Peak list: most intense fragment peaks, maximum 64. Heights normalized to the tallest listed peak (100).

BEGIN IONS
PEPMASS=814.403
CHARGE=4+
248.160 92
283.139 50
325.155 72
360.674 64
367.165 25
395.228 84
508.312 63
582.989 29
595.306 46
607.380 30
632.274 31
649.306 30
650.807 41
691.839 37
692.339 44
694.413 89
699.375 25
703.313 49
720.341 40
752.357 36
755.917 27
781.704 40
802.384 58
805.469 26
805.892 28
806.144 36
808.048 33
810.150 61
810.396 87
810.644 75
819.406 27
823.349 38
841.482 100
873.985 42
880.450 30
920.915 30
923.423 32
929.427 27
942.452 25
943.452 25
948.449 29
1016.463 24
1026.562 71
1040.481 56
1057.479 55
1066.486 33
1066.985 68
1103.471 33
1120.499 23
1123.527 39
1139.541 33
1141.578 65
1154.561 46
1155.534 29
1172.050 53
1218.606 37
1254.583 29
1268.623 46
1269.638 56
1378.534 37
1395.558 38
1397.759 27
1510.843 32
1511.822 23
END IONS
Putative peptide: [Delta:H(2)C(2)]-QQTQHAVEGDC[Carbamidomethyl]DIHVLKQDGQFSVLFTK
Match probability: 0.80
Other candidates: none found
Neutral mass: 3253.583 Da
Peaks accounted for: y2 = 248.160, b2 = 283.139, b5(2+) = 325.155, b6(2+) = 360.674, b3-NH3 = 367.165, y3 = 395.228, y4 = 508.312, y15(3+) = 582.989, y5 = 607.380, b5-NH3 = 632.274, b5 = 649.306, y6 = 694.413, y12(2+) = 699.375, b6-NH3 = 703.313, b6 = 720.341, y13(2+) = 755.917, b7-NH3 = 802.384, parent-NH3(4+) = 810.150, parent-NH3(4+)+i = 810.396, parent-NH3(4+)+2i = 810.644, b7 = 819.406, b14(2+) = 823.349, y7 = 841.482, y15(2+) = 873.985, b16-NH3(2+) = 920.915, b16(2+) = 929.427, b8 = 948.449, y9 = 1026.562, b10-NH3 = 1103.471, b10 = 1120.499, y10 = 1141.578, y21(2+) = 1218.606, y11 = 1269.638, b12-NH3 = 1378.534, b12 = 1395.558, y13 = 1510.843

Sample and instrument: Species in the dataset: Aedes aegypti and Dengue virus. Protein digestion was performed with trypsin.